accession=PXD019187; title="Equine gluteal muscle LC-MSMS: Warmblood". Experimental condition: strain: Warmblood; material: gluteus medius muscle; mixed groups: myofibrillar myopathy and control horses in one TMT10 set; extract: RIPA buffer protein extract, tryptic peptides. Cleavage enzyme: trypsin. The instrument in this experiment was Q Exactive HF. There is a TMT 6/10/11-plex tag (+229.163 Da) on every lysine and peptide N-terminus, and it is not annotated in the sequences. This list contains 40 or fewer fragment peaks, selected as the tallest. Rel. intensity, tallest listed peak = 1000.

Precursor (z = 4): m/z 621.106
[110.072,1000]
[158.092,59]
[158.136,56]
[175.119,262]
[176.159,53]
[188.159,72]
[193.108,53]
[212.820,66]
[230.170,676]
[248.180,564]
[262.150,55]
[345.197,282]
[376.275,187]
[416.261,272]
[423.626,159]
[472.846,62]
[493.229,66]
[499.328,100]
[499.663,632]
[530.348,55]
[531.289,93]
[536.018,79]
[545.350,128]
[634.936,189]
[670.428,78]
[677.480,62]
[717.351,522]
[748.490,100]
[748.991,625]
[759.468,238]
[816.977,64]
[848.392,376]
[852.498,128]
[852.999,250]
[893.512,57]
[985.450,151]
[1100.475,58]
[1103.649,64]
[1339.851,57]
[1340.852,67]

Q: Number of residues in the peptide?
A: Residues: 15.

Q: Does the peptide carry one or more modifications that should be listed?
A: No, nothing to report.

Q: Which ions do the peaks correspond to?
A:
ion	m/z
y1+	175.119
y3+	416.261
y4+	531.289
y6+	717.351
y7+	848.392
y8+	985.450
y8++	493.229
y9+	1100.475
b2++	472.846
b5++	634.936
b5+++	423.626
b7++	748.991
b7+++	499.663
b8+++	545.350
y1-NH3+	158.092
immonium H	110.072
whole tag	230.170

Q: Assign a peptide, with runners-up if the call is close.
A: KKPLNIDHMGEDQLR (0.99)

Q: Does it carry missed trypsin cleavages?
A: No cut occurred after K1, so the count is 1.